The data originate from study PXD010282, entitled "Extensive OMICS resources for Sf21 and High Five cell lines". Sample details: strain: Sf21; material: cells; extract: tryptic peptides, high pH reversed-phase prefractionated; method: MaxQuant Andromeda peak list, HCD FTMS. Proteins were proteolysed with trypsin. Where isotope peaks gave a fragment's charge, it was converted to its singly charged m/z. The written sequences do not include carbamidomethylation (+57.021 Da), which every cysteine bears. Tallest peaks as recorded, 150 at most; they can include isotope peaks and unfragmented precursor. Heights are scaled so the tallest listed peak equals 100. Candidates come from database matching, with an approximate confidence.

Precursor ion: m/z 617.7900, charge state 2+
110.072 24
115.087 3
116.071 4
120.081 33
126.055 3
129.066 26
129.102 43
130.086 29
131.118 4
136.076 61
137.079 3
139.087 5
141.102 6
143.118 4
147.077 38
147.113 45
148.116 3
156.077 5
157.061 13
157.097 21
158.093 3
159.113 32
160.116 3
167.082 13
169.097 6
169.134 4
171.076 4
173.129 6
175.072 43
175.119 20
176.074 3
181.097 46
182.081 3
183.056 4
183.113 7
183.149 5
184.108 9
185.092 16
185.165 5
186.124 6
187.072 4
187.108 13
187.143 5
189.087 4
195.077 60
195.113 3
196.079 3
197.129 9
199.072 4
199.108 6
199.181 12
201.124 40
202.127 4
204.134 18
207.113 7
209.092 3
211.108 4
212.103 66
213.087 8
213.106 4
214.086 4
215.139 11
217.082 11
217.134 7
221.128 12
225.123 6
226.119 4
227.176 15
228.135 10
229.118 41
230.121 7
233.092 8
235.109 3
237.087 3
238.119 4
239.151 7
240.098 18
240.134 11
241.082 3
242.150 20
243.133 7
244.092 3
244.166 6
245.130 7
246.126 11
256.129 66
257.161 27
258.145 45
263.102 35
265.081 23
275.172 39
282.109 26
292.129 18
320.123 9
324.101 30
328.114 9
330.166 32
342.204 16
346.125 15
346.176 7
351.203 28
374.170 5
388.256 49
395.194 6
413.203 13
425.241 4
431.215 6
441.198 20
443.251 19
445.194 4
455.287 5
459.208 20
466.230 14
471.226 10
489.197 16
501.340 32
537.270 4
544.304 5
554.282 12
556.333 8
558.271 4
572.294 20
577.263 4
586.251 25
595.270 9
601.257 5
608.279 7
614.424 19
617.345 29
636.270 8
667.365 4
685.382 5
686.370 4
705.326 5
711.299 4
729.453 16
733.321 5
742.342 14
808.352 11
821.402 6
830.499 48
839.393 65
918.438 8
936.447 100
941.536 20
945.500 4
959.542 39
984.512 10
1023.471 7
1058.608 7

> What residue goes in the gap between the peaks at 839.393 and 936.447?
gap=97.054; residue=proline (P); residue mass=97.053

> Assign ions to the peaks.
y1 147.113
y2 204.134
y3 351.203
y4 466.230
y5 595.270
y6 742.342
y7 839.393
y8 936.447
y9 1023.471
b2 212.103
y1-H2O 129.102
y1-NH3 130.086
y2-H2O 186.124
y2-NH3 187.108
y5-H2O 577.263
y8-H2O 918.438
b2-NH3 195.077
b3-NH3 282.109
a2 184.108
int(DFG) 320.123
int(PFE) 374.170
int(PPFE) 471.226
int(PFED) 489.197
int(PPFED) 586.251
int(PFEDF) 636.270
int(PPFEDF) 733.321
imm. F 120.081
y1 isotope 148.116
b2-NH3 isotope 196.079
b2 isotope 213.106

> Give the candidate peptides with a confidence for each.
NPSPPFEDFGK
Est. probability: 99%
Other candidates: none close